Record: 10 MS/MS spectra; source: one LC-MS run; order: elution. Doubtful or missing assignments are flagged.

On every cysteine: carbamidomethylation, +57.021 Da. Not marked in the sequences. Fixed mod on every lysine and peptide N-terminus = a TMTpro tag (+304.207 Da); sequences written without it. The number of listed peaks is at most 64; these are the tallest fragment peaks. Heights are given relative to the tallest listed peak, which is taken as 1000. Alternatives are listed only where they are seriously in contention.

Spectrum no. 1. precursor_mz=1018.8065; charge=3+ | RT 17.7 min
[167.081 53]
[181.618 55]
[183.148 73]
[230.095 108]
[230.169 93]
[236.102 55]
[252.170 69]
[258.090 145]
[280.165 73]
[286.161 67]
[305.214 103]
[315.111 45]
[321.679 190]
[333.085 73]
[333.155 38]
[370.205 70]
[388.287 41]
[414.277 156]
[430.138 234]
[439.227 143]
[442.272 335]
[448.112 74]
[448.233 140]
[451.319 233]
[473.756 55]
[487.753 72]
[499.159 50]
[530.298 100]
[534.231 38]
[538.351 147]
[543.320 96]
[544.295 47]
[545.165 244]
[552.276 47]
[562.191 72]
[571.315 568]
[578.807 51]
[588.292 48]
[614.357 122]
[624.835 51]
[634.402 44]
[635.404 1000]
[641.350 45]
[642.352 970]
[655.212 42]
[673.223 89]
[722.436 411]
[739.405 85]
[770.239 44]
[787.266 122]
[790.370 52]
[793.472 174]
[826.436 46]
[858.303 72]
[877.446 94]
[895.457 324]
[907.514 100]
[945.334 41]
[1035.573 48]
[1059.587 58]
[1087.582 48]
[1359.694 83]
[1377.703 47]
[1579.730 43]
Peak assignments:
PC-CO internal 230.095
PC internal 258.090
b(2)^2 286.161
whole tag 305.214
PCG internal 315.111
b(3)^2 321.679
CGD internal 333.085
b(4)^2 370.205
a(1) 414.277
PCGD internal 430.138
b(1) 442.272
CGDD internal 448.112
b(6)-H3PO4^2 448.233
y(1) 451.319
y(2) 538.351
a(2) 543.320
PCGDD internal 545.165
b(2) 571.315
a(3) 614.357
y(3) 635.404
b(3) 642.352
PCGDDQ internal 673.223
y(4) 722.436
b(4) 739.405
y(12)^2 790.370
y(5) 793.472
b(5) 826.436
b(6)-H3PO4 895.457
y(6) 907.514
y(7) 1035.573
b(11)-H3PO4 1377.703
y(12) 1579.730
Best candidate: HEAPSS(+79.97)PISGQPCGDDQNASPSK (98%)
Mods: phosphorylation on S6
Theoretical neutral mass: 3053.4047 Da
Measured neutral mass: 3053.398 Da
Residues whose order the peaks leave open: S6-Q11, P12-D16

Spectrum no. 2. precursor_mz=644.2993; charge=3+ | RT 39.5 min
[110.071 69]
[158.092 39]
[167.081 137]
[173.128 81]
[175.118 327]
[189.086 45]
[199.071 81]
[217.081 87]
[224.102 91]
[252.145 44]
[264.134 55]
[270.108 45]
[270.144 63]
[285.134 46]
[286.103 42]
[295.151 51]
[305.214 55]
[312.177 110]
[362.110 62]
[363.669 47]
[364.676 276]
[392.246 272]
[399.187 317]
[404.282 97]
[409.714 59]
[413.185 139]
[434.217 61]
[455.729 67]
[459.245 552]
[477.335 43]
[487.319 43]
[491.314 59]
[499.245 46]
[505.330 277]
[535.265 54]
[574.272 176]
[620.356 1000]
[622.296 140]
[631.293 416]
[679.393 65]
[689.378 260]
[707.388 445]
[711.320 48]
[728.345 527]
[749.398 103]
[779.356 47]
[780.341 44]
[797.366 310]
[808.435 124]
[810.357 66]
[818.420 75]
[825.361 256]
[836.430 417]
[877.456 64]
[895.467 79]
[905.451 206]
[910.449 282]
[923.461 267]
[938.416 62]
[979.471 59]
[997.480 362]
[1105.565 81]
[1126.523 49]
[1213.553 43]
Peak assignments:
immonium H 110.071
y(1)-NH3 158.092
y(1) 175.118
SE-CO internal 189.086
SE-H2O internal 199.071
SE internal 217.081
PGD internal 270.108
FH internal 285.134
y(2)-NH3 295.151
whole tag 305.214
y(2) 312.177
y(6)^2 364.676
b(1) 392.246
y(7)-H3PO4^2 399.187
y(8)-H3PO4^2 455.729
y(3) 459.245
a(2) 477.335
b(2)-H2O 487.319
y(9)-H3PO4^2 499.245
b(2) 505.330
y(4) 574.272
b(3) 620.356
y(5) 631.293
a(4) 679.393
b(4)-H2O 689.378
b(4) 707.388
y(6)-NH3 711.320
y(6) 728.345
y(7)-H3PO4 797.366
a(5) 808.435
b(5)-H2O 818.420
b(5) 836.430
a(6) 895.467
b(6)-H2O 905.451
y(8)-H3PO4 910.449
b(6) 923.461
y(9)-H3PO4 997.480
b(8)-H3PO4 1105.565
y(10)-H3PO4 1126.523
y(11)-H3PO4 1213.553
Best candidate: SLDSESIS(+79.97)PGDFHR (99%)
Mods: phosphorylation on S8
Theoretical neutral mass: 1929.8794 Da
Measured neutral mass: 1929.876 Da
Residues whose order the peaks leave open: I7-S8

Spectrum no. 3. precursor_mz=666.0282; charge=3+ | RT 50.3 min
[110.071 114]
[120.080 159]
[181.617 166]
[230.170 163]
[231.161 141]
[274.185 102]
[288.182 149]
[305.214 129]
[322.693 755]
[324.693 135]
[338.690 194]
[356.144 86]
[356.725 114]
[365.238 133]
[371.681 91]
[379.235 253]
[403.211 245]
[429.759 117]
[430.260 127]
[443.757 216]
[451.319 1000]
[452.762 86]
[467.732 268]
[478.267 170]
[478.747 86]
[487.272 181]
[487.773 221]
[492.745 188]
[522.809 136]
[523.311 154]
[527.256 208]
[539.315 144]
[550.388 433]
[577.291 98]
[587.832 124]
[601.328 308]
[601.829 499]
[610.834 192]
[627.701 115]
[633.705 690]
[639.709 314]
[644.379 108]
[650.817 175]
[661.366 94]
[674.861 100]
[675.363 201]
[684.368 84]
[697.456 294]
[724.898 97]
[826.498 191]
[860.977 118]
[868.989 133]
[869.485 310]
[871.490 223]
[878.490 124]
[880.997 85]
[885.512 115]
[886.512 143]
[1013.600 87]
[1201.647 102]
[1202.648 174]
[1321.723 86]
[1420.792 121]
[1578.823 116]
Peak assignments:
immonium F 120.080
b(1)^2 231.161
b(2)^2 288.182
whole tag 305.214
b(3)-H3PO4^2 322.693
b(3)^2 371.681
b(4)-H3PO4^2 379.235
b(5)-H3PO4^2 443.757
y(1) 451.319
b(6)-H3PO4^2 487.272
b(6)-H3PO4^2 isotope 487.773
b(5)^2 492.745
b(6)-H2O^2 527.256
y(2) 550.388
b(8)-H3PO4^2 601.328
b(3)-H3PO4 644.379
b(9)-H3PO4^2 674.861
y(3) 697.456
y(4) 826.498
b(5)-H3PO4 886.512
b(8)-H3PO4 1201.647
Best candidate: RNS(+79.97)LESVEFVK (99%)
Mods: phosphorylation on S3
Theoretical neutral mass: 1995.0687 Da
Measured neutral mass: 1995.063 Da
Residues whose order the peaks leave open: L4-E5, S6-V7

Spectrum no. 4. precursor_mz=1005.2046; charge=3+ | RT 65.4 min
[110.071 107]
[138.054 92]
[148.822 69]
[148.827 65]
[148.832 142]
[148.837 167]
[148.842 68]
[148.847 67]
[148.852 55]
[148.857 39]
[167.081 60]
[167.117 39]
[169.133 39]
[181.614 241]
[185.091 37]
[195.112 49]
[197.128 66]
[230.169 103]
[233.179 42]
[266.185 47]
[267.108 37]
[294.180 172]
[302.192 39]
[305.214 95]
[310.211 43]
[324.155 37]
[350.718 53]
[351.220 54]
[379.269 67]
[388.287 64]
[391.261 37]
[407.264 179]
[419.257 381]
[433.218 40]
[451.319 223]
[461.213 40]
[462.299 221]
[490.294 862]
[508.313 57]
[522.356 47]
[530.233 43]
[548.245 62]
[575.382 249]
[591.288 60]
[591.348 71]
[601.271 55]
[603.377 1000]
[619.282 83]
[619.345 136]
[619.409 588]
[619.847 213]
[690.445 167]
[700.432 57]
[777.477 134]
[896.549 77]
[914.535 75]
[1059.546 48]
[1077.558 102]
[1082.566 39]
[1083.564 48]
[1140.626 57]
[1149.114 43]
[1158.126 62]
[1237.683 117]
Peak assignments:
immonium H 110.071
PP-CO internal 167.117
PV-CO internal 169.133
PP internal 195.112
PV internal 197.128
EH internal 267.108
PPV internal 294.180
whole tag 305.214
y(3)^2 310.211
PPE internal 324.155
a(1) 391.261
LPPV internal 407.264
b(1) 419.257
y(1) 451.319
PPEH internal 461.213
a(2) 462.299
b(2) 490.294
PPVLT internal 508.313
y(2) 522.356
PPEHS internal 548.245
a(3) 575.382
b(3) 603.377
PPEHSA internal 619.282
y(9)^2 619.345
y(3) 619.409
y(4) 690.445
b(4) 700.432
y(5) 777.477
b(6) 896.549
y(6) 914.535
y(8) 1140.626
b(20)-H3PO4^2 1149.114
y(9) 1237.683
Best candidate: NALPPVLTTVNGQS(+79.97)PPEHSAPAK (70%) or NALPPVLT(+79.97)TVNGQSPPEHSAPAK (15%) or NALPPVLTT(+79.97)VNGQSPPEHSAPAK (10%)
Localization is not certain.
Measured neutral mass: 3012.592 Da

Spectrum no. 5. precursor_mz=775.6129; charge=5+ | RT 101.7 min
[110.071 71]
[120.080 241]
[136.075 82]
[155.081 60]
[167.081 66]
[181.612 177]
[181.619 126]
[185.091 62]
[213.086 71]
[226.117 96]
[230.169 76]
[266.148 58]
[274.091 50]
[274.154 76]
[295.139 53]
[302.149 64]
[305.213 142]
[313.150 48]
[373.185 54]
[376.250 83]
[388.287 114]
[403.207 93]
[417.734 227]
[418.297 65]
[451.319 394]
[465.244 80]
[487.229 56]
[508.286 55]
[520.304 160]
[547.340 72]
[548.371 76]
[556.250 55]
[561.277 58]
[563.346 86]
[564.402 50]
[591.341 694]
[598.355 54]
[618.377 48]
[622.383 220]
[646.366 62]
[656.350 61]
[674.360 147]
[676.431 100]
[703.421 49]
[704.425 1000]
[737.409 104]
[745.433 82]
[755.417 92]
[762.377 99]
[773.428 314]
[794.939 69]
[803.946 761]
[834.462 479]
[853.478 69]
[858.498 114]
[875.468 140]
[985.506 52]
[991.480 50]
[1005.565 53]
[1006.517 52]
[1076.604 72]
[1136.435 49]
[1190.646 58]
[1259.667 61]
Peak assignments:
immonium H 110.071
immonium F 120.080
PG internal 155.081
PD-CO internal 185.091
PD internal 213.086
PAG internal 226.117
PPA internal 266.148
PGF internal 302.149
whole tag 305.213
PAGS internal 313.150
PGFA internal 373.185
b(1) 376.250
PPAH internal 403.207
y(5)^2 417.734
y(1) 451.319
PGFAN internal 487.229
b(3) 520.304
PPAHGT internal 561.277
a(4) 563.346
b(4) 591.341
y(3) 622.383
a(5) 676.431
b(5) 704.425
y(4) 737.409
y(12)^2 755.417
y(13)-H2O^2 794.939
y(13)^2 803.946
y(5) 834.462
y(14)^2 853.478
b(7) 858.498
b(8) 1005.565
b(9) 1076.604
b(10) 1190.646
b(11)-H3PO4 1259.667
Best candidate: AGSALPGFANS(+79.97)PAGSTSVVLVPPAHGTLVPDGNK (70%) or AGSALPGFANSPAGS(+79.97)TSVVLVPPAHGTLVPDGNK (5%) or AGSALPGFANSPAGSTS(+79.97)VVLVPPAHGTLVPDGNK (5%)
Localization is not certain.
Measured neutral mass: 3873.028 Da

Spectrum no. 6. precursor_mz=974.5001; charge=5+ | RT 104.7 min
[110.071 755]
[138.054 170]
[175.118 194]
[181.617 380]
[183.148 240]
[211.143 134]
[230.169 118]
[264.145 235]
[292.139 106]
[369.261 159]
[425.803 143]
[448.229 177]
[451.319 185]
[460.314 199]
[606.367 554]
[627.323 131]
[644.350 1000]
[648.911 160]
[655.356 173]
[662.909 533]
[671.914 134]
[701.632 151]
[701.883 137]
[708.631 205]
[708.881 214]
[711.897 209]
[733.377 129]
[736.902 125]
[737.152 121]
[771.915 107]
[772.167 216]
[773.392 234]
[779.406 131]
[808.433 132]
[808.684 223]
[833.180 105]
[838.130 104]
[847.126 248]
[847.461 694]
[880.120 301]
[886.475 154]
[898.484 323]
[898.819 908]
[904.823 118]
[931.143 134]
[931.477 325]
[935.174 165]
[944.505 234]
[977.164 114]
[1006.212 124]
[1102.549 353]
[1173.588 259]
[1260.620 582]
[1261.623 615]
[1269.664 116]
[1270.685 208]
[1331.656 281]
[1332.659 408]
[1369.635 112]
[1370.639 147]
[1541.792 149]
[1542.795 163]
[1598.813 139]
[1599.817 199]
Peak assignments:
immonium H 110.071
y(1) 175.118
IP-CO internal 183.148
IP internal 211.143
PGH internal 292.139
b(1)^2 369.261
b(2)^2 425.803
y(3) 448.229
b(3)-H3PO4^2 460.314
b(5)-H3PO4^2 606.367
y(5)-NH3 627.323
y(5) 644.350
b(5)^2 655.356
b(6)-H3PO4^2 662.909
b(6)^2 711.897
y(6) 773.392
y(7) 886.475
b(19)^3 931.143
b(10)-NH3^2 931.477
y(9) 1102.549
y(10) 1173.588
y(11) 1260.620
y(11) isotope 1261.623
y(12) 1331.656
y(12) isotope 1332.659
y(14) 1541.792
y(14) isotope 1542.795
y(15) 1598.813
y(15) isotope 1599.817
Best candidate: KLS(+79.97)YEIPTEEGGDRYPLPGHLASAGPLASAESLEPVSWR (90%)
Mods: phosphorylation on S3
Theoretical neutral mass: 4867.4719 Da
Measured neutral mass: 4867.464 Da
Residues whose order the peaks leave open: S3-E5, P7-G19, H20-A24, P26-L27, E31-S32, P35-V36, S37-W38

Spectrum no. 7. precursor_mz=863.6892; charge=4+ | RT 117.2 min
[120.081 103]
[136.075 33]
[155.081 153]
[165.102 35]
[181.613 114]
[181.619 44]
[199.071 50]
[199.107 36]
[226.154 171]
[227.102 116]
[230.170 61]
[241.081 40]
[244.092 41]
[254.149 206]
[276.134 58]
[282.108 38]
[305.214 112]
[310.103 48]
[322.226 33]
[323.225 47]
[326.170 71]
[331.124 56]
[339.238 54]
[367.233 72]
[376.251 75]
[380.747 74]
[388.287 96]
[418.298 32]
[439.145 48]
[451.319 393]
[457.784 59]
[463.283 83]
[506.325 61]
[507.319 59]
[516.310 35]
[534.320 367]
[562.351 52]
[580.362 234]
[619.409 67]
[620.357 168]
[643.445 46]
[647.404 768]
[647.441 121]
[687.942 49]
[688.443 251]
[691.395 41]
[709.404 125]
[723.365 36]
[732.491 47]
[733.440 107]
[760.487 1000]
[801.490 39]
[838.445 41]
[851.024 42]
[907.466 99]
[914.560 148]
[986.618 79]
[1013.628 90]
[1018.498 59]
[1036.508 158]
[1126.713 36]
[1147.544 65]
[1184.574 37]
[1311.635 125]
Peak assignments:
immonium F 120.081
PG internal 155.081
NE internal 244.092
PGV internal 254.149
FQ internal 276.134
whole tag 305.214
SNE internal 331.124
LPGV internal 367.233
b(1) 376.251
y(1) 451.319
b(2) 463.283
a(3) 506.325
b(3)-H2O 516.310
b(3) 534.320
y(2)-H2O 562.351
y(2) 580.362
a(4) 619.409
b(4) 647.404
y(3)-H2O 691.395
y(3) 709.404
a(5) 732.491
b(5) 760.487
y(4) 838.445
y(5)-H3PO4 907.466
b(7) 914.560
b(8) 1013.628
y(6)-H3PO4 1036.508
b(9) 1126.713
y(8)-H3PO4 1311.635
Best candidate: ASAILPGVLGSETLSNEVFQES(+79.97)EEEK (99%)
Mods: phosphorylation on S22
Theoretical neutral mass: 3450.7304 Da
Measured neutral mass: 3450.728 Da
Residues whose order the peaks leave open: P6-G7, G10-S22

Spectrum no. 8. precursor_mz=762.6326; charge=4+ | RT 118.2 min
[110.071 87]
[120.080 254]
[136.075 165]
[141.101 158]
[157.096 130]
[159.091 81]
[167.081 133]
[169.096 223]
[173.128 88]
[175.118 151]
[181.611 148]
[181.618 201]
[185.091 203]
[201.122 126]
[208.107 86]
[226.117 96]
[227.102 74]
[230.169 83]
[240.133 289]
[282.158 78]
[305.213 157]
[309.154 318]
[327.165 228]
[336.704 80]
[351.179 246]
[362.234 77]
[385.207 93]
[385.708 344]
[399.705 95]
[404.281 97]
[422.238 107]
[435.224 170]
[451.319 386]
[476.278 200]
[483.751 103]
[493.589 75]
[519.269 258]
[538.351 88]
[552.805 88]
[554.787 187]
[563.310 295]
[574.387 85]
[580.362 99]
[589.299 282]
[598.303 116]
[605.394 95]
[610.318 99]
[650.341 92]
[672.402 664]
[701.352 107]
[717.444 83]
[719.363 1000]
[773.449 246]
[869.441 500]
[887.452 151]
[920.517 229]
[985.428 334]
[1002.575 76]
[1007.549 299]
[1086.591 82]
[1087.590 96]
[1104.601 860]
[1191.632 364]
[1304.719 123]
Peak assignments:
immonium F 120.080
PA-CO internal 141.101
SP-CO internal 157.096
SP-H2O internal 167.081
PA internal 169.096
SI-CO internal 173.128
y(1) 175.118
SP internal 185.091
SI internal 201.122
APA internal 240.133
whole tag 305.213
PAAS internal 327.165
y(6)^2 336.704
b(1) 362.234
LSPS internal 385.207
b(2) 476.278
y(10)^2 552.805
b(3) 563.310
b(4) 650.341
y(6) 672.402
b(5)-H3PO4 719.363
y(7) 773.449
b(7)-H3PO4 887.452
y(8) 920.517
b(7) 985.428
y(9) 1007.549
y(10)-H2O 1086.591
y(10)-H2O isotope 1087.590
y(10) 1104.601
y(11) 1191.632
y(12) 1304.719
Best candidate: GNSSS(+79.97)PAPAASITSMLSPSFTPTSVIR (95%)
Mods: phosphorylation on S5
Theoretical neutral mass: 3046.5007 Da
Measured neutral mass: 3046.501 Da
Residues whose order the peaks leave open: S5-A7, P8-M15, P22-I26

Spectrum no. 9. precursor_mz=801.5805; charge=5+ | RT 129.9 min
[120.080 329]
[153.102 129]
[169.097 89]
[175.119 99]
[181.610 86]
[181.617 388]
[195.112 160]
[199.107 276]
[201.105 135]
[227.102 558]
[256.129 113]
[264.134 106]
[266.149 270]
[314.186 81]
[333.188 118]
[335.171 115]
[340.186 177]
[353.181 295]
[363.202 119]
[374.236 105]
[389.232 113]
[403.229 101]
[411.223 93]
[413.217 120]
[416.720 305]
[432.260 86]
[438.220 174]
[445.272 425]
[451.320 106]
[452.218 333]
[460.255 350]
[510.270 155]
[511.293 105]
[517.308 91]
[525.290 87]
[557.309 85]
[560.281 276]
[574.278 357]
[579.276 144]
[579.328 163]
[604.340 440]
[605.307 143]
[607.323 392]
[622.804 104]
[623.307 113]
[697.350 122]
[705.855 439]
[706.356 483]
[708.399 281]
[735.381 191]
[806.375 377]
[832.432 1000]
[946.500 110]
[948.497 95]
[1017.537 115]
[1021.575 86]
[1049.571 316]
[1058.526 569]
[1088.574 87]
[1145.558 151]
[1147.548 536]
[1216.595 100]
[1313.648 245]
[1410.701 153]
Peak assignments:
immonium F 120.080
AP internal 169.097
y(1) 175.119
PP internal 195.112
TP internal 199.107
PE internal 227.102
PAS internal 256.129
APP internal 266.149
y(3) 333.188
PEL internal 340.186
PPAS internal 353.181
PPPA internal 363.202
PELA internal 411.223
PPAF internal 413.217
y(8)^2 416.720
b(2)-H3PO4 445.272
PPPPA internal 460.255
PPPAF internal 510.270
y(5) 517.308
PPASPE internal 579.276
y(6) 604.340
PPPPAF internal 607.323
y(14)^2 705.855
y(14)^2 isotope 706.356
y(7) 735.381
b(5)-H3PO4 806.375
y(8) 832.432
y(10) 1058.526
y(11) 1145.558
b(8)-H3PO4 1147.548
y(12) 1216.595
y(13) 1313.648
y(14) 1410.701
Best candidate: S(+79.97)APPS(+79.97)PPFPPPPAFPELAACTPPASPEPMSALASR (90%)
Mods: phosphorylation on S1 and phosphorylation on S5
Theoretical neutral mass: 4002.8663 Da
Measured neutral mass: 4002.866 Da
Residues whose order the peaks leave open: S1-T21, P26-E27, A31-L32, A33-S34

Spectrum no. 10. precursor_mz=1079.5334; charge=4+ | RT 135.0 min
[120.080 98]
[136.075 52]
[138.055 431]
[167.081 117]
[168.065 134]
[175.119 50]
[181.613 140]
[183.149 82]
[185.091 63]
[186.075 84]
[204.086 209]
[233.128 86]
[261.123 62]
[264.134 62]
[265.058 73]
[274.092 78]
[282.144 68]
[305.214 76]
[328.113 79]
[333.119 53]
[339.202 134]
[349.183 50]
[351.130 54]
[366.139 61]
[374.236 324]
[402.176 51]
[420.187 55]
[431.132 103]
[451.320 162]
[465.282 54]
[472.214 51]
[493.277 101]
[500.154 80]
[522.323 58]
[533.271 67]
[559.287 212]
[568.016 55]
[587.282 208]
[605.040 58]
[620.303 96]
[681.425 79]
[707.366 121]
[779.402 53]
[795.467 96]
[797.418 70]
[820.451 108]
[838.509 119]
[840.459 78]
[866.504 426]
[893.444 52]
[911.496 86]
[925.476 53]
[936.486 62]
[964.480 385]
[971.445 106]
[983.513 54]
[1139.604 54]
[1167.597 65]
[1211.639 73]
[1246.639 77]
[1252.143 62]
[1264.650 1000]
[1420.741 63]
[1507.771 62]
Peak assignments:
immonium F 120.080
immonium Y 136.075
y(1) 175.119
PPS-H2O internal 264.134
PPS internal 282.144
whole tag 305.214
PLQ internal 339.202
y(3) 349.183
b(1) 472.214
PPLGGA internal 493.277
PPSTGF internal 587.282
b(4)-H3PO4 681.425
y(7) 707.366
b(4) 779.402
b(6)-H3PO4 795.467
y(8) 820.451
b(7)-H3PO4 866.504
b(6) 893.444
a(7) 936.486
b(7) 964.480
y(9) 983.513
y(11) 1167.597
y(12)-H2O 1246.639
y(25)^2 1252.143
y(12) 1264.650
y(14) 1420.741
y(15) 1507.771
Best candidate: S(+79.97)PPLGGAPS(+79.97)PSSLSLPPSTGFPLQASGVPSPYLSSLASSR (60%) or S(+79.97)PPLGGAPSPSS(+79.97)LSLPPSTGFPLQASGVPSPYLSSLASSR (10%) or S(+79.97)PPLGGAPSPS(+79.97)SLSLPPSTGFPLQASGVPSPYLSSLASSR (10%) or S(+79.97)PPLGGAPSPSSLS(+79.97)LPPSTGFPLQASGVPSPYLSSLASSR (10%)
Localization is not certain.
Measured neutral mass: 4314.104 Da

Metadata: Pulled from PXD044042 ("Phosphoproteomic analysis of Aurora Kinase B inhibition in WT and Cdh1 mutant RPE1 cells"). The sample originates from Homo sapiens. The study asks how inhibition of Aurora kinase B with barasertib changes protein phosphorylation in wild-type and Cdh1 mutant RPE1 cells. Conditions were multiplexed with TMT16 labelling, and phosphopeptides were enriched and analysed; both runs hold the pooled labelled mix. Urea lysis, reduction/alkylation, LysC/trypsin digestion, TMT16 labelling, pooling, Fe-NTA phosphopeptide enrichment, StageTip desalting; hrMS2 on Orbitrap Eclipse (flow-through fractionated by basic reverse phase for RTS-SPS-MS3). Conditions of this sample: strain: RPE1; material: cells; tmt mix: wild type and Cdh1 mutant, barasertib and untreated. The proteins had been digested by trypsin. Spectra were acquired by HCD fragmentation; the instrument was Orbitrap Eclipse.